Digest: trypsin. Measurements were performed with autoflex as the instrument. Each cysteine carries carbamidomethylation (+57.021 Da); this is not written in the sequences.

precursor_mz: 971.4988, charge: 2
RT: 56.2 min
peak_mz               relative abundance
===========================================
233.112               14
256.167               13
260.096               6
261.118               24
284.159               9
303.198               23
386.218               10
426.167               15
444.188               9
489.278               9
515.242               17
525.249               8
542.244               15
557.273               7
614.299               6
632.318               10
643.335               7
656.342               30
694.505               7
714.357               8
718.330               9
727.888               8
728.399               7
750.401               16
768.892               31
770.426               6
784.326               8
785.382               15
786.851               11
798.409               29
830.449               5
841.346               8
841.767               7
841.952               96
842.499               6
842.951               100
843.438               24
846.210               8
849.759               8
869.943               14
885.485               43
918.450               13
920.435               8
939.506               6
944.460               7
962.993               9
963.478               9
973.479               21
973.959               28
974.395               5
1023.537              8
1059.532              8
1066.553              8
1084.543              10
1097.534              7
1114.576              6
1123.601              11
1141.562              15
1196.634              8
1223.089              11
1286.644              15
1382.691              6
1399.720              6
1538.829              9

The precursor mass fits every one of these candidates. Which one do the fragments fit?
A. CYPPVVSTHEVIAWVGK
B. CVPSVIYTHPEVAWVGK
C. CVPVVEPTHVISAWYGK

B; CVPSVIYTHPEVAWVGK. For the b and y ions, the match counts are 4 for A, 11 for B and 2 for C.

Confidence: 99%
Fragment ions: int VPS 284.16 | y3 303.20 | b4 444.19 | y4 489.28 | b5-H2O 525.25 | b6 656.34 | y7-H2O 770.43 | y15++ 841.95 | b15++ 869.94 | y8 885.49 | parent-NH3++ 962.99 | y10 1123.60 | y11 1286.64 | b12 1382.69 | y12 1399.72